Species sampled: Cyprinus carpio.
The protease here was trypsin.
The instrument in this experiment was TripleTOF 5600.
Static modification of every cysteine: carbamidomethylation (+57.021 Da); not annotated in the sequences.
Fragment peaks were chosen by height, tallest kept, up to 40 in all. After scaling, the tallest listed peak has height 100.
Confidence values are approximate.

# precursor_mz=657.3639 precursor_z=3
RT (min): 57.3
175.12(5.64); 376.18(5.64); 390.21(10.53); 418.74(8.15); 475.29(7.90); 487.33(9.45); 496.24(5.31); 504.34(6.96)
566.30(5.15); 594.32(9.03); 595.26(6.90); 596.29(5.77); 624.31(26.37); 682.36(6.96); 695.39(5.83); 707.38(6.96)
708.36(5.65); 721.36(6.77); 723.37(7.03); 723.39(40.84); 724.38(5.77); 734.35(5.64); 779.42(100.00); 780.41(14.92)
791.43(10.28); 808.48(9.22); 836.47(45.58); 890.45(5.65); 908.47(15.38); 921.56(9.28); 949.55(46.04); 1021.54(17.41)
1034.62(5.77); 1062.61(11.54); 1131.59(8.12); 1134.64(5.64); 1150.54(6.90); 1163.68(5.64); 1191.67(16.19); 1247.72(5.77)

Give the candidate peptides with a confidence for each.
  [+42.0106]-ARPEQVLLLEPQHELR (very strong, 99%)

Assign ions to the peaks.
y1 (175.12) | y6(2+) (390.21) | b7(2+) (418.74) | b5 (624.31) | y5 (682.36) | a6 (695.39) | b6 (723.39) | y6 (779.42) | b7 (836.47) | y7-H2O (890.45) | y7 (908.47) | b8 (949.55) | y8 (1021.54) | b9 (1062.61) | y9 (1134.64) | a10 (1163.68) | b10 (1191.67) | y10 (1247.72)